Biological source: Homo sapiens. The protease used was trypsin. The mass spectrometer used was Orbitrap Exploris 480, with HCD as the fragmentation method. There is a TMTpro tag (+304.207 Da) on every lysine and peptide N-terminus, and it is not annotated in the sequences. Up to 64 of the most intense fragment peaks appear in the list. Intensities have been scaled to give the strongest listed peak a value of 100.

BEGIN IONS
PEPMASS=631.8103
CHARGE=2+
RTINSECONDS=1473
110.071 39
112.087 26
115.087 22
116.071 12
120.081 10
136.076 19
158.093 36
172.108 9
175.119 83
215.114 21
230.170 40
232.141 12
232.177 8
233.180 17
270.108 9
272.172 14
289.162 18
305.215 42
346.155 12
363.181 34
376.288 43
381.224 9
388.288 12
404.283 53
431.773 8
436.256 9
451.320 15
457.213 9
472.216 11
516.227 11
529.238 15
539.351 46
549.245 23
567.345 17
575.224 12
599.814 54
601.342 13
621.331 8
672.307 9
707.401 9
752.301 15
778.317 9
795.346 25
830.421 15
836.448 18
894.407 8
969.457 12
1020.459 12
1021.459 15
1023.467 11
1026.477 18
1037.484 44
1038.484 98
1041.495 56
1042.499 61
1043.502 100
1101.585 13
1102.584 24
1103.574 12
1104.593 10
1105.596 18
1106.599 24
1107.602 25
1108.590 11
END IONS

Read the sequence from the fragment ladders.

The precursor ion (m/z 631.8103, charge 2+) has a neutral mass of 1261.606 Da.

The y ladder begins at 19.018 (water plus a proton) and is read from the C-terminus:
y1 175.119: +156.101 = R
y2 232.141: +57.022 = G
y3 363.181: +131.040 = M
y 549.245: +186.064 = a mass that would fit W, or A + D, or E + G
From the final y ion to the full peptide (MH+): 713.37 = a gap (residues unknown)

We read the b series from the N-terminus, starting from a proton (1.007):
b1 404.283: +403.276 = V with the terminal +304.21
b2 567.345: +163.062 = Y

Joining the ladders at b 567.345 and y 549.245: 147.03 = M(+15.99)

Putting the steps together: VYM[Oxidation]<gap 186.064>MGR. This is not a full sequence.

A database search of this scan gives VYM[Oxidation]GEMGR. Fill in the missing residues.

GE weighs 186.064, for the gap of 186.064.
The peptide's calculated mass is 1261.612 Da.

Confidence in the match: 99%
Fragment annotation:
| m/z | ion |
|---|---|
| 175.119 | y1 |
| 232.141 | y2 |
| 363.181 | y3 |
| 549.245 | y5 |
| 404.283 | b1 |
| 567.345 | b2 |
| 158.093 | y1-NH3 |
| 215.114 | y2-NH3 |
| 346.155 | y3-NH3 |
| 795.346 | y7-CH4SO |
| 707.401 | b4-CH4SO |
| 836.448 | b5-CH4SO |
| 376.288 | a1 |
| 539.351 | a2 |
| 599.814 | prec-CH4SO++ |
| 112.087 | imm R-NH3 |
| 136.076 | imm Y |
| 305.215 | tag ion |